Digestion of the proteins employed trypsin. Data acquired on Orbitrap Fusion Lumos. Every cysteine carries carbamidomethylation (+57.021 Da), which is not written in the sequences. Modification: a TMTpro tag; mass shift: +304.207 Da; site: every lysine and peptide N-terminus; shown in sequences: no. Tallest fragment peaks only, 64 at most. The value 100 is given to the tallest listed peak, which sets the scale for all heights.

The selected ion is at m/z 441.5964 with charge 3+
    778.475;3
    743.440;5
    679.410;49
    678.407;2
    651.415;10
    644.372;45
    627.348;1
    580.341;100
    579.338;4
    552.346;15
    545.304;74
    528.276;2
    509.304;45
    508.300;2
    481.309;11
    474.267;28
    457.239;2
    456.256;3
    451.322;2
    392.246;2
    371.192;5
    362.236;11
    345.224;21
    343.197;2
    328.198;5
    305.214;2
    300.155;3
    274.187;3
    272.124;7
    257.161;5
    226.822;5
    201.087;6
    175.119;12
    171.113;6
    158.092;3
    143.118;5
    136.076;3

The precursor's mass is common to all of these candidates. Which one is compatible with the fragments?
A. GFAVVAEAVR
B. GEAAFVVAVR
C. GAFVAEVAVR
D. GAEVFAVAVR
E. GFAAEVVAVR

Candidate A: GFAVVAEAVR. b and y ions with a match: 12 for A, 4 for B, 8 for C, 4 for D and 7 for E.

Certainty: 0.99
Interpreted peaks: 143.118: internal AV-CO; 158.092: y1-NH3; 171.113: internal AV; 175.119: y1; 201.087: internal AE; 257.161: y2-NH3; 272.124: internal AEA; 274.187: y2; 300.155: internal VAE; 305.214: tag ion; 328.198: y3-NH3; 345.224: y3; 362.236: b1; 371.192: internal VAEA; 456.256: y4-H2O; 457.239: y4-NH3; 474.267: y4; 481.309: a2; 509.304: b2; 528.276: y5-NH3; 545.304: y5; 552.346: a3; 580.341: b3; 627.348: y6-NH3; 644.372: y6; 651.415: a4; 679.410: b4; 743.440: y7; 778.475: b5